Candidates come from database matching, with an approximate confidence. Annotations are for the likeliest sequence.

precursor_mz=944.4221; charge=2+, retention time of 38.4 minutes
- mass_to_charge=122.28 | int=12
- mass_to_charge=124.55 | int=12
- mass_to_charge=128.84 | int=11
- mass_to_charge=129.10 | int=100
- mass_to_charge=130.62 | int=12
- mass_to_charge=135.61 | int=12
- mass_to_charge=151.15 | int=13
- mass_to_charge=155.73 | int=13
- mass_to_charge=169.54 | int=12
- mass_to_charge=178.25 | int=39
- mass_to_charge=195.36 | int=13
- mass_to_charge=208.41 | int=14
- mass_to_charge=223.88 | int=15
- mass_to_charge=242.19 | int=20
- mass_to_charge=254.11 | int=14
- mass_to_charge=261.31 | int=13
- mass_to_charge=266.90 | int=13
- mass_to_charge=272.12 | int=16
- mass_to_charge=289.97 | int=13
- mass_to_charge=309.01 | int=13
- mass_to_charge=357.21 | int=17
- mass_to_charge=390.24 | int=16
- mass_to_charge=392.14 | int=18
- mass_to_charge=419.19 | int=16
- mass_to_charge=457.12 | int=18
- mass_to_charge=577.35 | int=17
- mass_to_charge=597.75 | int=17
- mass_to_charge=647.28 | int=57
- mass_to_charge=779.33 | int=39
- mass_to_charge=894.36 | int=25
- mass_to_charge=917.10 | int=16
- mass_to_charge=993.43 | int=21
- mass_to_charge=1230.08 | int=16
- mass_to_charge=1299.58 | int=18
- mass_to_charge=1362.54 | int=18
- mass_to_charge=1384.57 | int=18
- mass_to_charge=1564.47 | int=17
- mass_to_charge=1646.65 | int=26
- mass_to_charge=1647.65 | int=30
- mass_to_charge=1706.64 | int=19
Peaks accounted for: y6 at 779.33 | y7 +D at 894.36 | y8 +V at 993.43 | y11 +DEF at 1384.57 | y13 +DF at 1646.65 | b2 +IK at 242.19 | b3 +D at 357.21 | y1-H2O at 129.10 | y5-H2O at 647.28 | FDE internal at 392.14 | y13 13C at 1647.65
Possible identities:
* IKDFDEFVDNW[Oxidation]DNSK [0.35]
Precursor neutral mass: 1886.830 Da

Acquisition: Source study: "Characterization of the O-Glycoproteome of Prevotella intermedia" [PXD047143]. The sample analysed here came from Prevotella intermedia ATCC 25611 = DSM 20706. Recorded for this sample: strain: ATCC 25611. Proteolysis was carried out with trypsin. Instrument = Orbitrap Fusion Lumos.